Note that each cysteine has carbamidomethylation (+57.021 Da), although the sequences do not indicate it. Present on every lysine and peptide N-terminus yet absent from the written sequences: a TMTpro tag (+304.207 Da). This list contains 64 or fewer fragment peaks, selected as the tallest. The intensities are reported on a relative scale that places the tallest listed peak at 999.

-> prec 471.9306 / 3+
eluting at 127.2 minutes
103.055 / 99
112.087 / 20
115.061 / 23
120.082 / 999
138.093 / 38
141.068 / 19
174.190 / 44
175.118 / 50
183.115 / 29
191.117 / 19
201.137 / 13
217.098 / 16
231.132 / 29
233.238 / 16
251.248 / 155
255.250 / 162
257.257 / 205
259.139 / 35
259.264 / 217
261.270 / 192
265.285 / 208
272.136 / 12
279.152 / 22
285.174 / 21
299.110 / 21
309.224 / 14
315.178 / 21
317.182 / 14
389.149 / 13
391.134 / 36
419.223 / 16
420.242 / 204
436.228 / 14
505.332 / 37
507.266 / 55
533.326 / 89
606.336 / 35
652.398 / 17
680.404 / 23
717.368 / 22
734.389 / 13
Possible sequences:
1) DLFQVAFNR 0.99
Modified residues: only the fixed ones
Cleavages seen: 7 of 8
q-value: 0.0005
Precursor neutral mass: 1412.770 Da
Order not fixed by the main ion series: F7-N8
Matched peaks:
103.055 / 99 "?"
112.087 / 20 "immonium R-NH3"
115.061 / 23 "?"
120.082 / 999 "immonium F"
138.093 / 38 "?"
141.068 / 19 "?"
174.190 / 44 "?"
175.118 / 50 "y1"
183.115 / 29 "?"
191.117 / 19 "?"
201.137 / 13 "?"
217.098 / 16 "?"
231.132 / 29 "?"
233.238 / 16 "?"
251.248 / 155 "?"
255.250 / 162 "?"
257.257 / 205 "?"
259.139 / 35 "?"
259.264 / 217 "?"
261.270 / 192 "?"
265.285 / 208 "?"
272.136 / 12 "y2-NH3"
279.152 / 22 "?"
285.174 / 21 "?"
299.110 / 21 "?"
309.224 / 14 "?"
315.178 / 21 "?"
317.182 / 14 "?"
389.149 / 13 "?"
391.134 / 36 "?"
419.223 / 16 "?"
420.242 / 204 "b1"
436.228 / 14 "y3"
505.332 / 37 "a2"
507.266 / 55 "y4"
533.326 / 89 "b2"
606.336 / 35 "y5"
652.398 / 17 "a3"
680.404 / 23 "b3"
717.368 / 22 "y6-NH3"
734.389 / 13 "y6"

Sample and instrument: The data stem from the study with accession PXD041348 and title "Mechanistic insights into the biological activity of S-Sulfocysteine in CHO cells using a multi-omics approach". Sample source (organism): Cricetulus griseus. Conditions of this sample: run type: fraction series; strain: CHO-K1 GS; material: cells; extract: tryptic peptides, high pH reversed-phase fraction; fraction: fraction 4. The protein sample was treated with trypsin for digestion. The mass spectrometer was timsTOF Pro.